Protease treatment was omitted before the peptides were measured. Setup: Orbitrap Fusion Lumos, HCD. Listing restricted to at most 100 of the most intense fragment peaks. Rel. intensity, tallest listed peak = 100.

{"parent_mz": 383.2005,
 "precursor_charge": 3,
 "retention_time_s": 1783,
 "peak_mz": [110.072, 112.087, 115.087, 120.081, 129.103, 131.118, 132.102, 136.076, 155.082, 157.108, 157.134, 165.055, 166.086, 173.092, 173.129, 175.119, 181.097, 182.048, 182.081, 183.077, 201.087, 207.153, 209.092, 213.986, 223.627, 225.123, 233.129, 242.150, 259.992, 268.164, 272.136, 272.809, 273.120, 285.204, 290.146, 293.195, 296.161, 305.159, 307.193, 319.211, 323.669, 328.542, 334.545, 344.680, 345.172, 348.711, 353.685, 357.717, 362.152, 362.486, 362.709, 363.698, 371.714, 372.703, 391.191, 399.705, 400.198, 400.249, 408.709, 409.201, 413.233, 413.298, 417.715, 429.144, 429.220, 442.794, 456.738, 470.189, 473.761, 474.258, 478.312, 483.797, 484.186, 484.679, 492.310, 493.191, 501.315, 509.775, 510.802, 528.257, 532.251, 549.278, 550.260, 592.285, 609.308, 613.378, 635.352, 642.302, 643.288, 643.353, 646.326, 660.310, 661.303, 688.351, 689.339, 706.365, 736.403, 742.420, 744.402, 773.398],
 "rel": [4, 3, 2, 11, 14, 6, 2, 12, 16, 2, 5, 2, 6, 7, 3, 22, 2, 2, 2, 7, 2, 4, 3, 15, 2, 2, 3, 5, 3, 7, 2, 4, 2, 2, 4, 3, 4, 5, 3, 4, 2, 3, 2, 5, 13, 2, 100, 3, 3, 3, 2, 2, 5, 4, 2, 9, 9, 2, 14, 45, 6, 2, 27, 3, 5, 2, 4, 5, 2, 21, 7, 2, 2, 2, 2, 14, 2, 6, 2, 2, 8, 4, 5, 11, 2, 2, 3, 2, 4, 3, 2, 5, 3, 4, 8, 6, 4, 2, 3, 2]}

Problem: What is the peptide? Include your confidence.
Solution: EAIQPYRDR (0.99)

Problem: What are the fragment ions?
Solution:
immonium R-NH3: 112.087
immonium Y: 136.076
y1-H2O: 157.108
a2: 173.092
y1: 175.119
b2-H2O: 183.077
b2: 201.087
y3++: 223.627
int. IQ: 242.150
y2-H2O: 272.136
y2-NH3: 273.120
y2: 290.146
b3-H2O: 296.161
y4++: 305.159
y5-H2O++: 344.680
y5-NH3++: 345.172
y5++: 353.685
y6-H2O++: 408.709
y6-NH3++: 409.201
y6++: 417.715
y3-NH3: 429.220
y7++: 474.258
y8++: 509.775
int. PYRD: 532.251
y4-NH3: 592.285
y4: 609.308
y5-H2O: 688.351
y5-NH3: 689.339
y5: 706.365

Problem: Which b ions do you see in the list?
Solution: b2.